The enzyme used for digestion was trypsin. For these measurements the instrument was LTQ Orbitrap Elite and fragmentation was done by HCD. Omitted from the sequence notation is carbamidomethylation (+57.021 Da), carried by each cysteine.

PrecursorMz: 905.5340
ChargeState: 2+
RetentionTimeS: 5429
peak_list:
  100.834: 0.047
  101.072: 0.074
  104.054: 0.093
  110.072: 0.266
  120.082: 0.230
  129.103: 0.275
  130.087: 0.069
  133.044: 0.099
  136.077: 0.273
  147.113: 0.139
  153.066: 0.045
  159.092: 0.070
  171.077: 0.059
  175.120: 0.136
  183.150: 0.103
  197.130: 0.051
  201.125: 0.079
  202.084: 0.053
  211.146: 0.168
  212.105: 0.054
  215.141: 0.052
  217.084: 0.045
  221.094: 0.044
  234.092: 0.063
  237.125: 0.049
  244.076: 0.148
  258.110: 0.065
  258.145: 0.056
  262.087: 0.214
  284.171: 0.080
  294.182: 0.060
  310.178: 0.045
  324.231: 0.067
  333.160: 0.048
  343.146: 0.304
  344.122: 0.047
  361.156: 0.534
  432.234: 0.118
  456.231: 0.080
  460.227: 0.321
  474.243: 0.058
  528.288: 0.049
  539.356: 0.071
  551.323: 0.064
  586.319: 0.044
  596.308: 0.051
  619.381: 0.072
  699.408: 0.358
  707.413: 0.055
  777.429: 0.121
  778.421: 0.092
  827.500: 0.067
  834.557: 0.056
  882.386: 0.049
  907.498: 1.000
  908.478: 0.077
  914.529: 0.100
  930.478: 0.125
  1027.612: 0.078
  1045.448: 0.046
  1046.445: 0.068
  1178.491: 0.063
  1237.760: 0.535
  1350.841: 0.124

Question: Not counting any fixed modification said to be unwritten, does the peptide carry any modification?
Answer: No, there is none to report.

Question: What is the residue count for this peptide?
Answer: 16 residues.

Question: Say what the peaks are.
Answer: 147.113 = y1, 699.408 = y6, 827.500 = y7, 914.529 = y8, 1027.612 = y9, 1237.760 = y11, 619.381 = y11++, 1350.841 = y12, 262.087 = b2, 361.156 = b3, 460.227 = b4, 129.103 = y1-H2O, 130.087 = y1-NH3, 258.145 = y2-H2O, 244.076 = b2-H2O, 343.146 = b3-H2O, 133.044 = a1, 234.092 = a2, 333.160 = a3, 183.150 = int(LP-CO), 197.130 = int(PV), 201.125 = int(TV), 211.146 = int(LP), 258.110 = int(QE), 324.231 = int(LPI), 539.356 = int(PIISK), 101.072 = imm(Q)

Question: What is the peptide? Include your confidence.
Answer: CTVVLPIISKPVVQEK
Estimated confidence: 99%
Lower-ranked matches: none

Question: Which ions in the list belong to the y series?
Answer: y1, y6, y7, y8, y9, y11 and y12.